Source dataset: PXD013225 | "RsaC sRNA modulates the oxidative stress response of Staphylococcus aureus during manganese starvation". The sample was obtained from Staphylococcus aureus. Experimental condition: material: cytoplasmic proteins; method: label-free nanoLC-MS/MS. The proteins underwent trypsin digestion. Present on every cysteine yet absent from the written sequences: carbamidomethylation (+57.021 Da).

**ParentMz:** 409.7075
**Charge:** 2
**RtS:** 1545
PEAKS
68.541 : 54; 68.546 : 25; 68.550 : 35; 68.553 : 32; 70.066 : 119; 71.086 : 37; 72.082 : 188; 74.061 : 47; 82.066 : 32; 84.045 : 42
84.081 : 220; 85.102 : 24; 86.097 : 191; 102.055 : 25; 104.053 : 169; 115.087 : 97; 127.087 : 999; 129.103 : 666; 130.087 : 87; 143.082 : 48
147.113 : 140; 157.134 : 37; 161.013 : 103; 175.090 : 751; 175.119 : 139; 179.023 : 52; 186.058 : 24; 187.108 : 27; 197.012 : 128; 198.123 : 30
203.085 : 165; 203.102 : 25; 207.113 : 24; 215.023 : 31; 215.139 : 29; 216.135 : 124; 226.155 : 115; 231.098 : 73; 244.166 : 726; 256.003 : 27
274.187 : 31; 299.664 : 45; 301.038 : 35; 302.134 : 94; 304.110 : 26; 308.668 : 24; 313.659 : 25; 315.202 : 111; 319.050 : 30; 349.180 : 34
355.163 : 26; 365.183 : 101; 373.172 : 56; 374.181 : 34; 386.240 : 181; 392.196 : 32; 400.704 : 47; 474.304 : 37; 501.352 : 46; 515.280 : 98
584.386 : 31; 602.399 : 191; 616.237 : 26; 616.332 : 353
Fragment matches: 147.113 [y1+ +K] | 244.166 [y2+ +P] | 315.202 [y3+ +A] | 386.240 [y4+ +A] | 515.280 [y5+ +E] | 616.332 [y6+ +T] | 308.668 [y6++] | 203.085 [b2+ +AM] | 129.103 [y1-H2O+] | 130.087 [y1-NH3+] | 226.155 [y2-H2O+] | 299.664 [y6-H2O++] | 365.183 [y7-H2O++] | 175.090 [a2+] | 400.704 [prec-H2O++] | 115.087 [int. AA-CO] | 143.082 [int. AA] | 203.102 [int. TE-CO] | 231.098 [int. TE] | 302.134 [int. TEA] | 373.172 [int. TEAA] | 70.066 [imm(P)] | 74.061 [imm(T)] | 84.045 [imm(E-H2O)] | 84.081 [imm(K-NH3)] | 102.055 [imm(E)] | 104.053 [imm(M)]
Peptide call: AMTEAAPK
Posterior probability: 0.99
PTMs: none
Precursor mass error: +0.1 ppm
Intensity explained: 61%
Bonds covered: 6 of 7
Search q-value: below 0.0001
Order not shown by the fragments: A1-M2